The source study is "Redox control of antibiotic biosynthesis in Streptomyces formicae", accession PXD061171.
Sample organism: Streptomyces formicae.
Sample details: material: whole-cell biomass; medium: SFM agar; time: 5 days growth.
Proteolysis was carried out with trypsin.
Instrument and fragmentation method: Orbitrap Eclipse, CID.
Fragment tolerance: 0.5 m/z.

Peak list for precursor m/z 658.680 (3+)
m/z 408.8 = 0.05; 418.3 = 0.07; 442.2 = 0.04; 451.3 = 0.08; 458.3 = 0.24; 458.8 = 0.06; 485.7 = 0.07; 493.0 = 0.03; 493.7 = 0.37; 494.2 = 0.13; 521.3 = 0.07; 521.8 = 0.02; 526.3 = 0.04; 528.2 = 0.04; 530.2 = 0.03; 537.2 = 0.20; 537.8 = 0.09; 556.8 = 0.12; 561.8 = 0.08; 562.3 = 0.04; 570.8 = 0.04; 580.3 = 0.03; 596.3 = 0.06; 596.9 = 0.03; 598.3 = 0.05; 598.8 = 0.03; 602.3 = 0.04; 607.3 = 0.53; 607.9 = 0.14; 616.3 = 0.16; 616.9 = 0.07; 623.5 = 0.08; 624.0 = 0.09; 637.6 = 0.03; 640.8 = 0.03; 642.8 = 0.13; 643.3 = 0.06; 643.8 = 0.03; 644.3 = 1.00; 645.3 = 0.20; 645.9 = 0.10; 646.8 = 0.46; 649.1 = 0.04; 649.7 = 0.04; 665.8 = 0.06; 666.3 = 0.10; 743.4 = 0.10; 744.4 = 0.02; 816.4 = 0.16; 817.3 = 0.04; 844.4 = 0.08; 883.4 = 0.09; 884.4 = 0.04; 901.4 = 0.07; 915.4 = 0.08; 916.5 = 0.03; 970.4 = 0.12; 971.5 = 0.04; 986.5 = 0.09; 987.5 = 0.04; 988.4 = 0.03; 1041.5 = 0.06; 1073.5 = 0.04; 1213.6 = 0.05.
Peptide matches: {"(tmtpro)-LPWDVASGTVPDEAGR": "high, 99%"}
Modifications: a TMTpro tag on the N-terminus | Bond coverage: 8 of 15 | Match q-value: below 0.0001 | Protein's organism: Streptomyces formicae | Observed mass: 1973.018 Da
Ions assigned:
ion	m/z
y6	644.3
b9-H2O++	607.3
b6++	493.7
b5++	458.3
b7++	537.2
y6 13C	645.3
b9++	616.3
b4	816.4
b8-H2O++	556.8
y10-H2O	970.4
y7	743.4
b10++	666.3
y9-H2O	883.4
b6	986.5
b5	915.4
y9++	451.3
y8	844.4
y9	901.4
b1	418.3
y11-H2O	1041.5
b9-H2O	1213.6
b6 13C	987.5
b4 13C	817.3
y10-H2O 13C	971.5
b7	1073.5
b5 13C	916.5
y7 13C	744.4